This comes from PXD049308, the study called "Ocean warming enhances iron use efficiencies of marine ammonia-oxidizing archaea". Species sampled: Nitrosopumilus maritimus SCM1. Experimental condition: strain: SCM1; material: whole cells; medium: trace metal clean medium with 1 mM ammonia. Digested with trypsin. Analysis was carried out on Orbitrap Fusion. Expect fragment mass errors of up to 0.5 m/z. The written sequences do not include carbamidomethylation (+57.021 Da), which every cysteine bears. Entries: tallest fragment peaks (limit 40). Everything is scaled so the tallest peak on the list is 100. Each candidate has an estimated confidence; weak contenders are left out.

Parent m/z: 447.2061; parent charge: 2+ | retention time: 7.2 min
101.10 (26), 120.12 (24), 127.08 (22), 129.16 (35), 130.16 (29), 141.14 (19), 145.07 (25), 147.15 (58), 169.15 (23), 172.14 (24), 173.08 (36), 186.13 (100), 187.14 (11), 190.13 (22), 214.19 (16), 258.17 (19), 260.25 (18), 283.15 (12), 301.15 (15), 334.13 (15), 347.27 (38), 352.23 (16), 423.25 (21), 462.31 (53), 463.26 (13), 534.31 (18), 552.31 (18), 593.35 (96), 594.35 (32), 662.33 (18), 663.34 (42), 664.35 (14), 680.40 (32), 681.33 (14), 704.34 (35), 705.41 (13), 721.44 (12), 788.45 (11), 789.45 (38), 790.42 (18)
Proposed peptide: DGQMDSLK
Confidence: 99%
Mods: none
Calculated monoisotopic mass: 892.3960 Da
Precursor error: +1.8 ppm
Matched intensity: 40%
Backbone bonds with an ion: 6 of 7
Protein match: Aconitate hydratase (Nmar_1482, A9A4S4)
Location: 405-412
Taxon: Nitrosopumilus maritimus
Neutral mass: 892.398 Da
Order not fixed by the main ion series: D1-G2
Ion assignments:
147.15 → y(1)
260.25 → y(2)
347.27 → y(3)
462.31 → y(4)
593.35 → y(5)
721.44 → y(6)
173.08 → b(2)
301.15 → b(3)
129.16 → y(1)-H2O
283.15 → b(3)-H2O
145.07 → a(2)
463.26 → y(4) iso1
594.35 → y(5) iso1